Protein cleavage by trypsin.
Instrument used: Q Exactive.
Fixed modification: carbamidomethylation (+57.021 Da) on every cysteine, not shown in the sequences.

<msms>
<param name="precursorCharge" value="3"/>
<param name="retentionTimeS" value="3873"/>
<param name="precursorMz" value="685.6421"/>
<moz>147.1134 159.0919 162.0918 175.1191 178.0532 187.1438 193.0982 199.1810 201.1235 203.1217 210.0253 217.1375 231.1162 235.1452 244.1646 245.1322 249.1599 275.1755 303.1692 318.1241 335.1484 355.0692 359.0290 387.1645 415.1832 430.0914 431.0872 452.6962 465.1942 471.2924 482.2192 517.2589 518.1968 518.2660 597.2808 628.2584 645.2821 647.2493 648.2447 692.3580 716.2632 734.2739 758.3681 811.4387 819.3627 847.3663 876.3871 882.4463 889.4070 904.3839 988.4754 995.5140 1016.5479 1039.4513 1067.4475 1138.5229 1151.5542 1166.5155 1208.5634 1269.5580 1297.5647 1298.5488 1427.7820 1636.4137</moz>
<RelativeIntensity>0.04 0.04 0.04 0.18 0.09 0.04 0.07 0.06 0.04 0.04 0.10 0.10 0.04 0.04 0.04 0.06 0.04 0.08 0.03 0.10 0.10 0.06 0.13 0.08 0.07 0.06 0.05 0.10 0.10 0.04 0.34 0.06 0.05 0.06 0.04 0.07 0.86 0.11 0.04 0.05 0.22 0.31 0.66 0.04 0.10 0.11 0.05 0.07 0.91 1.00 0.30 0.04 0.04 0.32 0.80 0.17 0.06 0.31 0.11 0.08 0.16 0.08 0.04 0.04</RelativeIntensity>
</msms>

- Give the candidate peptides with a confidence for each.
  RDDMESLGYVMLYFCR, probability 0.99

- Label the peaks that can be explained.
  175.1191 y1 +R; 335.1484 y2 +C; 482.2192 y3 +F; 645.2821 y4 +Y; 758.3681 y5 +L; 889.4070 y6 +M; 988.4754 y7 +V; 1151.5542 y8 +Y; 1208.5634 y9 +G; 387.1645 b3 +RDD; 518.1968 b4 +M; 647.2493 b5 +E; 734.2739 b6 +S; 847.3663 b7 +L; 904.3839 b8 +G; 452.6962 b8^2; 1067.4475 b9 +Y; 1166.5155 b10 +V; 1297.5647 b11 +M; 318.1241 y2-NH3; 465.1942 y3-NH3; 628.2584 y4-NH3; 716.2632 b6-H2O; 415.1832 b7-H2O^2; 819.3627 a7; 876.3871 a8; 1039.4513 a9; 1138.5229 a10; 1269.5580 a11; 201.1235 int(SL); 203.1217 int(VM-CO); 217.1375 int(ML-CO); 231.1162 int(VM); 245.1322 int(ML)